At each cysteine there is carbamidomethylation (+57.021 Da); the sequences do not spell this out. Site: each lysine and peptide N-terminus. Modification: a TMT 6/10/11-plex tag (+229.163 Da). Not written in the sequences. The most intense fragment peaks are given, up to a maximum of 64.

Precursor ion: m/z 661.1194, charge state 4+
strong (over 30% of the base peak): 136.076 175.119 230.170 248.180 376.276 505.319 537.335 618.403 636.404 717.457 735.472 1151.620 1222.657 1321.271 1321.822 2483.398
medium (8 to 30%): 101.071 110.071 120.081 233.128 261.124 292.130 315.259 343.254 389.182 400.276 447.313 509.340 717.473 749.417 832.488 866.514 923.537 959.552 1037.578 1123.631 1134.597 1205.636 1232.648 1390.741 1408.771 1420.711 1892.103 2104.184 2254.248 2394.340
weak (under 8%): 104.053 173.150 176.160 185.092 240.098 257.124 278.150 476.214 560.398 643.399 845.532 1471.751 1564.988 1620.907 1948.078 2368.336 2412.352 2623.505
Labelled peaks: 376.276 (y1+ +K); 505.319 (y2+ +E); 618.403 (y3+ +I); 717.473 (y4+ +V); 845.532 (y5+ +Q); 343.254 (b1+ +L); 400.276 (b2+ +G); 537.335 (b3+ +H); 636.404 (b4+ +V); 735.472 (b5+ +V); 866.514 (b6+ +M); 923.537 (b7+ +G); 1037.578 (b8+ +N); 1151.620 (b9+ +N); 1222.657 (b10+ +A); 1408.771 (b12+ +VS); 717.457 (b5-H2O+); 1134.597 (b9-NH3+); 1205.636 (b10-NH3+); 1390.741 (b12-H2O+); 315.259 (a1+); 509.340 (a3+); 1123.631 (a9+); 185.092 (int SP); 233.128 (int PY-CO); 257.124 (int QQ); 261.124 (int PY); 292.130 (int YQ); 389.182 (int PYQ); 476.214 (int SPYQ); 101.071 (Q immonium); 104.053 (M immonium); 110.071 (H immonium); 136.076 (Y immonium); 230.170 (tag ion)
Sequence: LGHVVMGNNAVSPYQQVIEK - 99%
Mass error: +0.8 ppm
Intensity explained: 64%
Backbone bonds with an ion: 16 of 19
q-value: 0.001
Protein: Eukaryotic translation initiation factor 3 subunit E (EIF3E, P60228)
Location: 388-407
Measured neutral mass: 2640.448 Da
Order taken from the database: V11-S12, P13-Q15

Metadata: Species: Homo sapiens. The proteins were cleaved with trypsin. The instrument was Q Exactive HF-X. Processing: isotope clusters collapsed and converted to charge 1; other peaks left as measured.